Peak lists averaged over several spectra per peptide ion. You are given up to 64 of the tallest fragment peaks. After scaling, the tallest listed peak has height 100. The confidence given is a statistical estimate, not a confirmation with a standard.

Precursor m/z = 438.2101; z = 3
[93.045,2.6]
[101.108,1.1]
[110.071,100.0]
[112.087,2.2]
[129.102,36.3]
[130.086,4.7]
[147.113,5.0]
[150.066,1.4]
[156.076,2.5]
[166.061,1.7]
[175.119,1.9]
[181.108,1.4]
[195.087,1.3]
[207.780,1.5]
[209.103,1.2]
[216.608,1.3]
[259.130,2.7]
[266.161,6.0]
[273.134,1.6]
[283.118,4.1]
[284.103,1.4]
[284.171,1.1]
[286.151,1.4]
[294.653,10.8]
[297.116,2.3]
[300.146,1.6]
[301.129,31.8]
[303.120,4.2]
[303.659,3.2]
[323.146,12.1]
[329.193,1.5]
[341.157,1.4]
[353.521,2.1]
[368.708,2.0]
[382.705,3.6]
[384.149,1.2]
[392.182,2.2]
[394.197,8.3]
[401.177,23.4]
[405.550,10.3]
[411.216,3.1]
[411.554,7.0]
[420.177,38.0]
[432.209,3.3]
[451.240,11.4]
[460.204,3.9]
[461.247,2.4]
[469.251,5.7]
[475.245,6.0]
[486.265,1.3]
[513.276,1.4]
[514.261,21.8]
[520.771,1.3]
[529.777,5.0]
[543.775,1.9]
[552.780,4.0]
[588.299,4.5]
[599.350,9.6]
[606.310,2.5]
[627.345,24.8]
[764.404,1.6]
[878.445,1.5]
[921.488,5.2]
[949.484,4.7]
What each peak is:
y_1	147.113
y_2	284.171
y_5	469.251
b_2	286.151
b_3	401.177
b_4	514.261
b_5	627.345
y_1-H2O	129.102
y_1-NH3	130.086
y_2-H2O	266.161
b_3-NH3	384.149
a_4	486.265
a_5	599.350
precursor-H3PO4^3	405.550
precursor-H2O^3	432.209
internal AH-CO	181.108
internal AH	209.103
internal GGAH	323.146
immonium K	101.108
immonium H	110.071
immonium R-NH3	112.087
Proposed peptide: REDLLH(ph)GGAHK
Match probability: 0.99
Not ruled out: none
Molecular formula: C52H86N19O19P; Theoretical neutral mass: 1311.6085 Da; Matched intensity: 57%; Order taken from the database: R1-E2, G7-A9

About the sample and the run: Biological source: Escherichia coli. Fragmentation | HCD.